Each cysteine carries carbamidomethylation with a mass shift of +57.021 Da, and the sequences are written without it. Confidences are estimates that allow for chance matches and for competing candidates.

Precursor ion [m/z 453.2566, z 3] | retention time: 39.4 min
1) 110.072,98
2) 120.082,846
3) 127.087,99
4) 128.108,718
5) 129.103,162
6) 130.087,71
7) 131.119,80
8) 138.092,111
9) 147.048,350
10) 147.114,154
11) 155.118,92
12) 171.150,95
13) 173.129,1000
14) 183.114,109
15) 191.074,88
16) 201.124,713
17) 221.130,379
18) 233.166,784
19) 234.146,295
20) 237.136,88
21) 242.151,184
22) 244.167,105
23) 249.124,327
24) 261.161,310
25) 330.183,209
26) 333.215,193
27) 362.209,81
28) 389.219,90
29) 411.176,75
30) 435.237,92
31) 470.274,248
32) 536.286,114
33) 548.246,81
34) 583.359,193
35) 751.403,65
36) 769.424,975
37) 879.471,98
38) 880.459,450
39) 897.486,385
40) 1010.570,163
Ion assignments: y1 +K 147.114, y2 +S 234.146, y3 +V 333.215, y4 +H 470.274, y5 +L 583.359, y7 +GE 769.424, y8 +Q 897.486, y9 +L 1010.570, b2 +VT 201.124, y1-H2O 129.103, y1-NH3 130.087, y8-H2O 879.471, y8-NH3 880.459, b2-H2O 183.114, b3-H2O 330.183, a2 173.129, int. TF-CO 221.130, int. FL-CO 233.166, int. HV 237.136, int. LQ 242.151, int. TF 249.124, int. FL 261.161, int. TFL 362.209, int. FLQ 389.219, Imm-H 110.072, Imm-F 120.082
Top hit: VTFLQGELHVSK (99%)
Mods: none
Chemical formula: C62H100N16O18
Theoretical neutral mass: 1356.7402 Da
Matched intensity: 80%
Source protein: STE20-related kinase adapter protein alpha (STRADA, Q7RTN6)
Order not fixed by the main ion series: V1-T2, G6-E7

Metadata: The sample analysed here came from Homo sapiens. Note that fragmentation was by HCD.